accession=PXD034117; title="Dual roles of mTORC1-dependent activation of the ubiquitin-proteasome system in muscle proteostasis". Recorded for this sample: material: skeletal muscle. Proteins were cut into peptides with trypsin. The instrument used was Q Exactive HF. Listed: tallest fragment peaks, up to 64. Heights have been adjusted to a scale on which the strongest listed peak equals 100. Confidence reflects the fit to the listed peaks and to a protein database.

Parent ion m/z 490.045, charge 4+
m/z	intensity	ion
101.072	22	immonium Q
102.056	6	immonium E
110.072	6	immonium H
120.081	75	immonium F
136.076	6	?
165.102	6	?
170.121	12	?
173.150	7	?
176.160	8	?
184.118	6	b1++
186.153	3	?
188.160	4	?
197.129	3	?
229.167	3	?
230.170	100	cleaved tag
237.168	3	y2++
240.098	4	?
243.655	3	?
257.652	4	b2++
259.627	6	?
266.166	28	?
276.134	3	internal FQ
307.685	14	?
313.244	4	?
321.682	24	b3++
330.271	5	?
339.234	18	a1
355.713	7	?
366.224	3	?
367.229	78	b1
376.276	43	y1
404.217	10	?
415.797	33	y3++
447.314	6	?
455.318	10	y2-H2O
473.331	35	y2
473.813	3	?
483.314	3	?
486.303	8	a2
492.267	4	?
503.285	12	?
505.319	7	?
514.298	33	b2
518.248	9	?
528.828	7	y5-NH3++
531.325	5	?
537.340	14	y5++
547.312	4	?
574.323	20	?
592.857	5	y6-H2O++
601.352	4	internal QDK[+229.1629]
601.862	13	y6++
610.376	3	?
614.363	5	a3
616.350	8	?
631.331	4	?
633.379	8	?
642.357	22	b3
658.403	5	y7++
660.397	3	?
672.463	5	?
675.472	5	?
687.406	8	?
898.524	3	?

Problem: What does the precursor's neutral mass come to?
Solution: Using (m/z − 1.00728) × 4, the mass is 1956.151 Da.

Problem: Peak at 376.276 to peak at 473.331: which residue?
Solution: A difference of 97.055 is observed; it matches proline (P), residue mass 97.053.

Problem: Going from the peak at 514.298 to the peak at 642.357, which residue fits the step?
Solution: The spacing comes out at 128.059. That corresponds to glutamine (Q), residue mass 128.059.

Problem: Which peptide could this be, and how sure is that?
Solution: [+229.1629]-HFQLEQDK[+229.1629]PK[+229.1629] - 99%

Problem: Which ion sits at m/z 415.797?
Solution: The peak at m/z 415.797 is y3++: the last 3 residues (KPK), charge 2+.